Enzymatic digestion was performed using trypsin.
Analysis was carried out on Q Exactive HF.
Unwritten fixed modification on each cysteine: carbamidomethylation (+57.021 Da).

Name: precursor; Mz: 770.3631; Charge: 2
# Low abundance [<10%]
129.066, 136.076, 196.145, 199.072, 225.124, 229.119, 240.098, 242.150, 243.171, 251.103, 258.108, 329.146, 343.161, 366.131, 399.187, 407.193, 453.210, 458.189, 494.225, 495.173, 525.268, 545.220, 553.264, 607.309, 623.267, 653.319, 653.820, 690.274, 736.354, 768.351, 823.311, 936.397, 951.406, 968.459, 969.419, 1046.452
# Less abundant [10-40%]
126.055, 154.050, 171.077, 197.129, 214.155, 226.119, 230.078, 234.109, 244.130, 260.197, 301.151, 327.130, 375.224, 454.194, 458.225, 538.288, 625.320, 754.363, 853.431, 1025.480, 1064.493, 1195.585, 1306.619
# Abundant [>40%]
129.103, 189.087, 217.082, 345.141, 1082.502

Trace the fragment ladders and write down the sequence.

Precursor m/z 770.3631, charge 2+, neutral mass 1538.712 Da.

y series (read from the C-terminus; start 19.018, water plus a proton):
y2 260.197: +241.179 = a mass that would fit K + L/I
y3 375.224: +115.027 = D
y4 538.288: +163.064 = Y
y5 625.320: +87.032 = S
y6 754.363: +129.043 = E
y7 853.431: +99.068 = V
y8 968.459: +115.028 = D
y9 1025.480: +57.021 = G
y10 1082.502: +57.022 = G
y11 1195.585: +113.083 = L/I
What is left from the last y ion to MH+: 344.13 = an open gap

The b ladder begins at 1.007 (a proton) and is read from the N-terminus:
b2 217.082: +216.075 = a mass that would fit D + T, or E + S
b3 345.141: +128.059 = Q
b4 458.225: +113.084 = L/I

These steps get as far as [216.075 Da]QLGGDVESYD[241.179 Da], leaving the gaps open. Any L could be I.

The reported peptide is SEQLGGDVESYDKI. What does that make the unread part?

Gap 216.075 -> SE (216.075)
Gap 241.179 -> KI (241.179)
The whole peptide comes to 1538.710 Da, against 1538.712 measured.

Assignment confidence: confident, 99%
Peak annotations: 260.20 y2, 375.22 y3, 538.29 y4, 625.32 y5, 754.36 y6, 853.43 y7, 968.46 y8, 1025.48 y9, 1082.50 y10, 1195.59 y11, 217.08 b2, 345.14 b3, 458.23 b4, 243.17 y2-NH3, 607.31 y5-H2O, 736.35 y6-H2O, 1064.49 y10-H2O, 1306.62 y12-NH3, 653.32 y12-H2O++, 199.07 b2-H2O, 327.13 b3-H2O, 768.35 b8-H2O, 189.09 a2, 214.16 int. QL-CO, 229.12 int. VE, 230.08 int. GGD, 240.10 int. EQ-H2O, 242.15 int. QL, 244.13 int. DK, 251.10 int. SY, 258.11 int. EQ, 329.15 int. GGDV, 343.16 int. LGGD, 366.13 int. SYD, 407.19 int. YDK, 494.23 int. SYDK, 495.17 int. ESYD, 136.08 imm(Y), 653.82 y12-H2O++ isotope